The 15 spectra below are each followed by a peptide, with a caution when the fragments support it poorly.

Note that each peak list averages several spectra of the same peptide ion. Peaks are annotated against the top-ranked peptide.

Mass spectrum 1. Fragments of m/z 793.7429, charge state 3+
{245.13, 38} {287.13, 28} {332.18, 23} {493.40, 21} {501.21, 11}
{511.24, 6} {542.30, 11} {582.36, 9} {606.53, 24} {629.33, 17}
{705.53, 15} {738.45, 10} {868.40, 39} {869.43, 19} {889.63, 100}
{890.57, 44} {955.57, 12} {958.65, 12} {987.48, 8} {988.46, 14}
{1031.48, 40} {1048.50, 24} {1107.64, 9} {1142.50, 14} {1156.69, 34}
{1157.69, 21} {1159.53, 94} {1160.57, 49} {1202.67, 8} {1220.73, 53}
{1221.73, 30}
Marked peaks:
mz,ion
493.40,y4
606.53,y5 +L
705.53,y6 +V
889.63,y8 +PS
1220.73,y11 +PM[Oxidation]S
287.13,b3 +GND
868.40,b8
1031.48,b9 +Y
1159.53,b10 +Q
958.65,y9-H2O
1202.67,y11-H2O
1142.50,b10-NH3
582.36,y15-H2O+++ or y15-NH3+++
869.43,b8 13C
890.57,y8 13C
1160.57,b10 13C
1221.73,y11 13C
Peptide candidates: {"GNDMISHLYQPM[Oxidation]SPSVLNL[Label:13C(6)]IK": "90%"}
Matched intensity: 71%; Backbone bonds with an ion: 8 of 20; Source protein: Phosphoenolpyruvate-protein phosphotransferase (ptsI, P08839)

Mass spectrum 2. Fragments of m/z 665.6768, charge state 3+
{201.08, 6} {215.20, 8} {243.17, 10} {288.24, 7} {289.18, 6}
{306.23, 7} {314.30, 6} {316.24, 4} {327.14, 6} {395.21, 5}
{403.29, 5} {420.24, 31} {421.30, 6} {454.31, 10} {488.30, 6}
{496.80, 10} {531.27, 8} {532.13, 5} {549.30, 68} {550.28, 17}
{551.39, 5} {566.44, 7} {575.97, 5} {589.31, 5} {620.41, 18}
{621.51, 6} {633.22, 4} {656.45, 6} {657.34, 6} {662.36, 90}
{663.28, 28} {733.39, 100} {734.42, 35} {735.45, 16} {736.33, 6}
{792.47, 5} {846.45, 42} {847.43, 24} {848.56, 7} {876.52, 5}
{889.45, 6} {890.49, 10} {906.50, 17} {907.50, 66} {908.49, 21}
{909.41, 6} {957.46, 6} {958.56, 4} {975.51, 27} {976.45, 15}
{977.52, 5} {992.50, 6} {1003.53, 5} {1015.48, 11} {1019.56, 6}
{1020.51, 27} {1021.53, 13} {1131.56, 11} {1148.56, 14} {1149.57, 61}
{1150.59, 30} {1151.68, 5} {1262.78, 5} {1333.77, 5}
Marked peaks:
mz,ion
306.23,y2 +MR
420.24,y3 +N
549.30,y4 +E
662.36,y5 +I
733.39,y6 +A
846.45,y7 +L
975.51,y8 +E
488.30,y8++
620.41,b6
792.47,b8 +N[Deamidated]G
907.50,b9 +D
454.31,b9++
1020.51,b10 +I
1149.57,b11 +E
1262.78,b12 +L
1333.77,b13 +A
288.24,y2-H2O
957.46,y8-H2O
1003.53,b10-NH3
1131.56,b11-H2O
566.44,b11-H2O++
531.27,y4-H2O or b5-H2O
421.30,y3 13C
550.28,y4 13C
621.51,b6 13C
663.28,y5 13C
734.42,y6 13C
847.43,y7 13C
908.49,b9 13C
976.45,y8 13C
1021.53,b10 13C
1150.59,b11 13C
Peptide candidates: {"KAL[Label:13C(6)]TEAN[Deamidated]GDIELAIENMR": "99%"}
Matched intensity: 78%; Backbone bonds with an ion: 10 of 17; Source protein: Elongation factor Ts (tsf, P0A6P1)

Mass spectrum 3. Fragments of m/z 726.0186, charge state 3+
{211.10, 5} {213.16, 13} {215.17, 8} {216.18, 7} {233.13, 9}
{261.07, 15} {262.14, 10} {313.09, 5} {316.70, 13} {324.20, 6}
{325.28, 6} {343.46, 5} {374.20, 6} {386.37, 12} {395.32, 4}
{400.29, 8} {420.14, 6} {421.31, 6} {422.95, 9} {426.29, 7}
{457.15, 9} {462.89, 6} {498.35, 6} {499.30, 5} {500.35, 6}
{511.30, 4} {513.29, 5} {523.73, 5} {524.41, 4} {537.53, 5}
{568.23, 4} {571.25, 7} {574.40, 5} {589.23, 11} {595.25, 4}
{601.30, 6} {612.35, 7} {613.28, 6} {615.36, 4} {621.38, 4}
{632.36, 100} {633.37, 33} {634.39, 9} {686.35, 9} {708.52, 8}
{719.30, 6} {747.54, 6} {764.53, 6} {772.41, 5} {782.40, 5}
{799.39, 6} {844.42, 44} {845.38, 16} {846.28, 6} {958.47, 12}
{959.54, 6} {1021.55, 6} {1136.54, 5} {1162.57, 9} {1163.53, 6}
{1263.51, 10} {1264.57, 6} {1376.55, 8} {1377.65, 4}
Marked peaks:
mz,ion
632.36,y5
316.70,y5++
844.42,y7 +PD
422.95,y7++
958.47,y17++
261.07,b2 +ME
374.20,b3 +I
589.23,b5 +TN
686.35,b6 +P
799.39,b7 +I
615.36,y5-NH3
457.15,b4-H2O
571.25,b5-H2O
782.40,b7-NH3
498.35,b9-H2O++
233.13,a2
633.37,y5 13C
845.38,y7 13C
Peptide candidates: {"MEITNPILTGFN[Deamidated]PDPSLC[Carbamidomethyl]R": "99%"}
Matched intensity: 52%; Backbone bonds with an ion: 7 of 18; Source protein: Putative beta-xylosidase (yagH, P77713)

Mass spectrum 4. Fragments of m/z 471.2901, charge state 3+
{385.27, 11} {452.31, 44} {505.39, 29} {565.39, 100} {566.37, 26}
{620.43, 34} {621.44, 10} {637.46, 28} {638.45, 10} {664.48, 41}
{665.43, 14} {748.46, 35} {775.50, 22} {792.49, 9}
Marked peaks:
mz,ion
452.31,y4
565.39,y5 +L
664.48,y6 +V
792.49,y7 +Q
505.39,b5
620.43,b6 +D
748.46,b7 +Q
775.50,y7-NH3
566.37,y5 13C
621.44,b6 13C
665.43,y6 13C
Peptide candidates: {"KTGVL[Label:13C(6)]DQVLDAL[Label:13C(6)]K": "90%"}
Matched intensity: 88%; Backbone bonds with an ion: 5 of 12; Source protein: NADPH-dependent aldehyde reductase YqhD (yqhD, Q46856)

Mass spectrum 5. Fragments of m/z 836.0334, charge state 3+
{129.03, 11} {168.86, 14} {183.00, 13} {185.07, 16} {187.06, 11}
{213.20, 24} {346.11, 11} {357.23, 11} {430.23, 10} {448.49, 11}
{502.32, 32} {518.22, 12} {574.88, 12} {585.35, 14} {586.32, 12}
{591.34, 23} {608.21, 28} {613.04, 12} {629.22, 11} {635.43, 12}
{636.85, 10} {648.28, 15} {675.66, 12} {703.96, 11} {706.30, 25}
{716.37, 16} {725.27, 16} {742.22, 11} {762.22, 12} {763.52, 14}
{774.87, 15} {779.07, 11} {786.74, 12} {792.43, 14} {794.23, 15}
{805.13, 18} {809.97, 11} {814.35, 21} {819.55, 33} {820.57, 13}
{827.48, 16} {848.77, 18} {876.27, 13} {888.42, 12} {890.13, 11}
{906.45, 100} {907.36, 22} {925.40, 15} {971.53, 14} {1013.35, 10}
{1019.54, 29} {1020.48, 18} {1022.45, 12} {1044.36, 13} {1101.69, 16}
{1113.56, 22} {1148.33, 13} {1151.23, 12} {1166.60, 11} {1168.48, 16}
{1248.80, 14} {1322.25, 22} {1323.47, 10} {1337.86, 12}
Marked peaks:
mz,ion
591.34,y5
706.30,y6 +D
819.55,y7 +I
906.45,y8 +S
1019.54,y9 +I
1166.60,y10 +F
213.20,b2 +LV
888.42,y8-H2O
820.57,y7 13C
907.36,y8 13C
1020.48,y9 13C
Peptide candidates: {"LVMSC[Methylthio]MTPASDGTFISIDDEEAK": "90%"}
Matched intensity: 29%; Backbone bonds with an ion: 7 of 22; Source protein: NADH-quinone oxidoreductase subunit G (nuoG, P33602)

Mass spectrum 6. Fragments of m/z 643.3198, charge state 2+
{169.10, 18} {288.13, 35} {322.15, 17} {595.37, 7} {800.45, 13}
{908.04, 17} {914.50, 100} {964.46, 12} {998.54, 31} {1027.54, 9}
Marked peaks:
mz,ion
322.15,y2 +FR
914.50,y8
1027.54,y9 +L
964.46,b9
Peptide candidates: {"Q[Gln->pyro-Glu]FLN[Deamidated]GPVHSFR": "90%"}
Matched intensity: 53%; Backbone bonds with an ion: 3 of 10; Source protein: Uncharacterized protein YdiY (ydiY, P76206)

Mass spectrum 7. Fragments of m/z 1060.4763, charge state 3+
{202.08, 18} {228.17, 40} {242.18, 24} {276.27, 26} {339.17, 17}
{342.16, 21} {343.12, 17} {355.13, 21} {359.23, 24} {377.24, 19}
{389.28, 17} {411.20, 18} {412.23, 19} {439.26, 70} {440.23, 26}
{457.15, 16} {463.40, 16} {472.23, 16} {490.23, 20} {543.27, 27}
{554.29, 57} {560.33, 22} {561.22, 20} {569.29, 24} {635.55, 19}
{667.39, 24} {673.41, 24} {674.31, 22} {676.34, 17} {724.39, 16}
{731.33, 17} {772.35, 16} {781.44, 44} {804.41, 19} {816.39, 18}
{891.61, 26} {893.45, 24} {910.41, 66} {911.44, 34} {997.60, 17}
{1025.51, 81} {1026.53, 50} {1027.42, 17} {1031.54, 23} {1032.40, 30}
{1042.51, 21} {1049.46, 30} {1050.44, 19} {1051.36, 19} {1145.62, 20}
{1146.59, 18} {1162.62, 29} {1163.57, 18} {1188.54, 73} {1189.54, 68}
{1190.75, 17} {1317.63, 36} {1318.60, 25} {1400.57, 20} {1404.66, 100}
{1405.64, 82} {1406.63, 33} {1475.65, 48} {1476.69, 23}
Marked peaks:
mz,ion
276.27,y2 +TR
439.26,y3 +Y
554.29,y4 +D
667.39,y5 +L
781.44,y6 +N
910.41,y7 +E
1025.51,y8 +D
1188.54,y9 +Y
1317.63,y10 +E
1475.65,y12 +AS
228.17,b2 +IN
359.23,b3 +M
342.16,b3-NH3
543.27,b5-H2O
816.39,b7-H2O
1032.40,b9-H2O
1145.62,b10-H2O
893.45,y7-NH3 or a8
1404.66,y11 or b12
440.23,y3 13C
911.44,y7 13C
1026.53,y8 13C
1146.59,b10-H2O 13C
1189.54,y9 13C
1318.60,y10 13C
Peptide candidates: {"INMSN[Deamidated]LC[Carbamidomethyl]SEILQVNSASEYDENLDYTR": "85%", "INMSNLC[Carbamidomethyl]SEILQVN[Deamidated]SASEYDENLDYTR": "15%"}
Matched intensity: 55%; Backbone bonds with an ion: 12 of 26; Source protein: Ribonucleoside-diphosphate reductase 2 subunit alpha (nrdE, P39452)

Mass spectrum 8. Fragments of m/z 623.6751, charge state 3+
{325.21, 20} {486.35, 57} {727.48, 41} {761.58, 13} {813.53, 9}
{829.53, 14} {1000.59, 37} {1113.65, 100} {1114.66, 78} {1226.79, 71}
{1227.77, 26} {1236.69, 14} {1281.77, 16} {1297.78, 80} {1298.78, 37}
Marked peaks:
mz,ion
727.48,y6
1113.65,y10
1226.79,y11 +L
1297.78,y12 +A
325.21,y3-H2O
1114.66,y10 13C
1227.77,y11 13C
1298.78,y12 13C
Peptide candidates: {"NMINVALNNGTL[Label:13C(6)]QHPVK": "90%"}
Matched intensity: 74%; Backbone bonds with an ion: 4 of 16; Source protein: Small ribosomal subunit protein uS5 (rpsE, P0A7W1)

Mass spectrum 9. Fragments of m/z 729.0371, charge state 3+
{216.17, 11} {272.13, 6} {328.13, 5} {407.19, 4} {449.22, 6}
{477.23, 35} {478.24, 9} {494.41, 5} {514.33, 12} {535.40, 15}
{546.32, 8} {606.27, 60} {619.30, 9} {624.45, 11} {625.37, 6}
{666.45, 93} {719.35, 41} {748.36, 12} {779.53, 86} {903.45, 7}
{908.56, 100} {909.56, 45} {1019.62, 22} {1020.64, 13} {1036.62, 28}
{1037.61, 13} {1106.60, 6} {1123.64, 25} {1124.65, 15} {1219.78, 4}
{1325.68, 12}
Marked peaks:
mz,ion
666.45,y6
779.53,y7 +L
908.56,y8 +E
1036.62,y9 +Q
1123.64,y10 +S
719.35,y13++ +LSN
619.30,b6
748.36,b7 +E
1019.62,y9-NH3
1106.60,y10-NH3
1219.78,y11-H2O
909.56,y8 13C
1020.64,y9-NH3 13C
1037.61,y9 13C
1124.65,y10 13C
Peptide candidates: {"AAPSYEELSNSQELL[Label:13C(6)]ETGIK": "90%"}
Matched intensity: 70%; Backbone bonds with an ion: 7 of 19; Source protein: ATP synthase subunit beta (atpD, P0ABB4)

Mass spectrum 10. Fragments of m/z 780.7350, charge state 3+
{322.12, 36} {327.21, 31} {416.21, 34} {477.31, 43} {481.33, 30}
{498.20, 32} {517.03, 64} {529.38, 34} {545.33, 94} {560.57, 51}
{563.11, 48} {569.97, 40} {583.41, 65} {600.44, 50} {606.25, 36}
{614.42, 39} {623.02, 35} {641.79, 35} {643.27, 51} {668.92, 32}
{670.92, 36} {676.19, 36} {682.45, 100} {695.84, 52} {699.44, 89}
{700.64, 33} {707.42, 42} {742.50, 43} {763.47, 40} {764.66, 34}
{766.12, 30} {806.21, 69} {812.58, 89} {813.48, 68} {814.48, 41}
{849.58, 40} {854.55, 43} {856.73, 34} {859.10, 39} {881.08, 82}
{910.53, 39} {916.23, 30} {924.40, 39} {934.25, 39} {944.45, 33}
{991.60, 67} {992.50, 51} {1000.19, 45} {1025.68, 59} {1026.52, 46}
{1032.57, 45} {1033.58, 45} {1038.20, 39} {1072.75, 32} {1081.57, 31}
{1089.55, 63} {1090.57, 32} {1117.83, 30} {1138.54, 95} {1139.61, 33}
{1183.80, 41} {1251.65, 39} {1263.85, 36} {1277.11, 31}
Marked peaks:
mz,ion
560.57,y5
707.42,y6 +M[Oxidation]
1032.57,y9 +PEV
1089.55,y10 +G
416.21,b3 +N[Deamidated]YH
529.38,b4 +I
600.44,b5 +A
699.44,b6 +V
812.58,b7 +L
1081.57,b10 +PGD
1138.54,b11 +G
569.97,b11++
1251.65,b12 +I
700.64,b6 13C
1090.57,y10 13C
1139.61,b11 13C
Peptide candidates: {"N[Deamidated]YHIAVLPGDGIGPEVM[Oxidation]TQALK": "99%"}
Matched intensity: 27%; Backbone bonds with an ion: 11 of 21; Source protein: 3-isopropylmalate dehydrogenase (leuB, P30125)

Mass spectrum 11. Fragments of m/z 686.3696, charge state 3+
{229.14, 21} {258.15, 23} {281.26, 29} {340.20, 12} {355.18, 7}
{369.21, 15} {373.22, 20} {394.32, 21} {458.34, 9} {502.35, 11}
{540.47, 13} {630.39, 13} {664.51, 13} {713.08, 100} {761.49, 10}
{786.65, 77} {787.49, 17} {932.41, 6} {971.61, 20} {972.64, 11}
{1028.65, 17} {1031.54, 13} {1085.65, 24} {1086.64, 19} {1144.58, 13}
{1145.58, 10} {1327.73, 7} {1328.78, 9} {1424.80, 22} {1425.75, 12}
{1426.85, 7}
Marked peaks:
mz,ion
971.61,y9
1028.65,y10 +G
1085.65,y11 +G
1327.73,y14 +GGQ
664.51,y14++
1424.80,y15 +P
713.08,y15++
786.65,y16++ +F
229.14,b2 +LN[Deamidated]
394.32,b8++
258.15,y3-NH3
369.21,b4-H2O
458.34,a5
1425.75,y15 13C
Peptide candidates: {"LN[Deamidated]SAVFPGGQGGPL[Label:13C(6)]MHVIAGK": "90%"}
Matched intensity: 63%; Backbone bonds with an ion: 8 of 20; Source protein: Serine hydroxymethyltransferase (glyA, P0A825)

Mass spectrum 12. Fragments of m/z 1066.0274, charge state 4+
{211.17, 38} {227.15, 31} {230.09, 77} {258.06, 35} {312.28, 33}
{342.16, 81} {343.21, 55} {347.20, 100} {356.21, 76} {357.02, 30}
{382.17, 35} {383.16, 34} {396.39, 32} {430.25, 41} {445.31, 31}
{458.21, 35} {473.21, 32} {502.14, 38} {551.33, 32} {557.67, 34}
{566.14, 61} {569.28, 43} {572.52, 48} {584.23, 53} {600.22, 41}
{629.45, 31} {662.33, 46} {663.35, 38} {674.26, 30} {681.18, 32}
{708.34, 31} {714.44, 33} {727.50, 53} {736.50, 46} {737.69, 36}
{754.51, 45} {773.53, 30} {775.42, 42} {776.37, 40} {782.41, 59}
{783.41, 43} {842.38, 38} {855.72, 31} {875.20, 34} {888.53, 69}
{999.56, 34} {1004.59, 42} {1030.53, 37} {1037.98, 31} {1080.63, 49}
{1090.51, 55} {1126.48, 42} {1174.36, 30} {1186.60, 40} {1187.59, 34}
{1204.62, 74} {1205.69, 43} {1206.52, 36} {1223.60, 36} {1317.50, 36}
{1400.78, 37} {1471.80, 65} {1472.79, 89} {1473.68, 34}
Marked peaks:
mz,ion
347.20,y3 +GDR
662.33,y6 +TVD
775.42,y7 +I
888.53,y8 +I
1090.51,y10 +SD
1204.62,y11 +N
1471.80,y14 +PGI
230.09,b2 +DN
569.28,b5 +LPE
1472.79,b29++
1205.69,y11 13C
Peptide candidates: {"DNLPEEL[Label:13C(6)]NFKPVADAIFN[Deamidated]GGLVGEN[Deamidated]GAPGINSDIITVDGDR": "65%", "DNLPEEL[Label:13C(6)]N[Deamidated]FKPVADAIFN[Deamidated]GGLVGENGAPGINSDIITVDGDR": "10%", "DNLPEEL[Label:13C(6)]N[Deamidated]FKPVADAIFNGGLVGEN[Deamidated]GAPGINSDIITVDGDR": "5%"}

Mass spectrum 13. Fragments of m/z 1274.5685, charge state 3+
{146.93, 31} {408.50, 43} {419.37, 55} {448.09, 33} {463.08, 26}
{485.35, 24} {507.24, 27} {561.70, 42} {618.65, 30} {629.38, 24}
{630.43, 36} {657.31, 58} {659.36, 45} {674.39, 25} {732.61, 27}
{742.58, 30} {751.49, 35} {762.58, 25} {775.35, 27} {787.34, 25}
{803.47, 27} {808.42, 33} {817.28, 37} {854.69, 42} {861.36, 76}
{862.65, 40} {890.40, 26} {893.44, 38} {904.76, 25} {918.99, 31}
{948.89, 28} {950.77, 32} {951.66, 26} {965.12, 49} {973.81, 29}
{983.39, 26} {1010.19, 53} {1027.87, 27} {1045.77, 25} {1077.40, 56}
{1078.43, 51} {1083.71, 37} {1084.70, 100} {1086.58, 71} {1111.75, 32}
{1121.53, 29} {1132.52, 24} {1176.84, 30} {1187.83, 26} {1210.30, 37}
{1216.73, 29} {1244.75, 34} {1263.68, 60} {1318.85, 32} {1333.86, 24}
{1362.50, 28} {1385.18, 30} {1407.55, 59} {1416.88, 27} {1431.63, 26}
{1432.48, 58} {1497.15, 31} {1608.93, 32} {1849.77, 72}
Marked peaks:
mz,ion
146.93,y1 +K
419.37,y4 +TGN
861.36,y9
1077.40,y11 +SE
1362.50,y14 +GNN
657.31,b6
1086.58,b10
1244.75,b12 +TG
1407.55,b13 +Y
890.40,b16++ +GQW
1416.88,b25++
787.34,y8-NH3
948.89,y18-H2O++
629.38,a6
Peptide candidates: {"KGETQINSDLTGYGQWEYNFQGNNSEGADAQTGNK": "90%"}
Matched intensity: 25%; Backbone bonds with an ion: 11 of 34; Source protein: Outer membrane porin F (ompF, P02931)

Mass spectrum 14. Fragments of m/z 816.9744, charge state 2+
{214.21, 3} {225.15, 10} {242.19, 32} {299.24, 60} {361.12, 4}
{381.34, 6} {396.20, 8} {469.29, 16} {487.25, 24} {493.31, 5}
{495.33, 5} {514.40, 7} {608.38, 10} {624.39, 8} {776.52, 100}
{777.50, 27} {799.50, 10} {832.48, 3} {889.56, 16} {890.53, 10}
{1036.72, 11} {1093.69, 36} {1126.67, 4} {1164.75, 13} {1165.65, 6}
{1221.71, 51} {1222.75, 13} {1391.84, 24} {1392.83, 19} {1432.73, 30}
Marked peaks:
mz,ion
608.38,y5
776.52,y7 +PA
889.56,y8 +I
1036.72,y9 +F
1093.69,y10 +G
1164.75,y11 +A
1221.71,y12 +G
1391.84,y14 +GI
242.19,b2 +IQ
299.24,b3 +G
469.29,b5 +IG
225.15,b2-NH3
214.21,a2
777.50,y7 13C
890.53,y8 13C
1165.65,y11 13C
1222.75,y12 13C
1392.83,y14 13C
Peptide candidates: {"IQGIGAGFIPANL[Label:13C(6)]DLK": "99%"}
Matched intensity: 80%; Backbone bonds with an ion: 9 of 15; Source protein: Cysteine synthase A (cysK, P0ABK5)

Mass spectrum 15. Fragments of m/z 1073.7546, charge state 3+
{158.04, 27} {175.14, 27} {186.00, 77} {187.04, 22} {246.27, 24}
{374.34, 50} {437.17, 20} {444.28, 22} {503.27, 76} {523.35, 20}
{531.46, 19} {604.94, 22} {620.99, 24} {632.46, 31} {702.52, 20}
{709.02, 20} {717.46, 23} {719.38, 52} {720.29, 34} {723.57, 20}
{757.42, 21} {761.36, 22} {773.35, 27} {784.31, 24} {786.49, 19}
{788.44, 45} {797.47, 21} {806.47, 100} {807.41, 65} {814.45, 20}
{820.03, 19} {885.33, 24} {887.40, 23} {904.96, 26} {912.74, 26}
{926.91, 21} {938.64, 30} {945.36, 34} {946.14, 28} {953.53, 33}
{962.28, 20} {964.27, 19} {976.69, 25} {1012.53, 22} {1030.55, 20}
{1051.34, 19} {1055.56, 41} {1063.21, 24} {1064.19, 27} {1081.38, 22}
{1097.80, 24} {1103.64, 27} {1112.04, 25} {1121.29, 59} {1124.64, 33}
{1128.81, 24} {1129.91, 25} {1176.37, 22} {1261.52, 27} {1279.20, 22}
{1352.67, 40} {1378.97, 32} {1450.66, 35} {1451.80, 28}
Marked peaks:
mz,ion
175.14,y1 +R
246.27,y2 +A
374.34,y3 +Q
503.27,y4 +E
632.46,y5 +E
719.38,y6 +S
806.47,y7 +S
953.53,y8 +M[Oxidation]
1124.64,y10 +GN
1352.67,y13 +GGN
1121.29,y23++
186.00,b2 +NA
784.31,b17++
757.42,b8-H2O
814.45,b9-H2O
807.41,y7 13C
Peptide candidates: {"NASNDGSEGM[Oxidation]LGAGTGMDAN[Deamidated]GGNGNM[Oxidation]SSEEQAR": "70%", "N[Deamidated]ASNDGSEGMLGAGTGM[Oxidation]DANGGNGNM[Oxidation]SSEEQAR": "10%"}

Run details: The material is from Escherichia coli. MS2 fragmentation method: HCD. Fragments were measured at unit resolution, so match them within 0.5 m/z.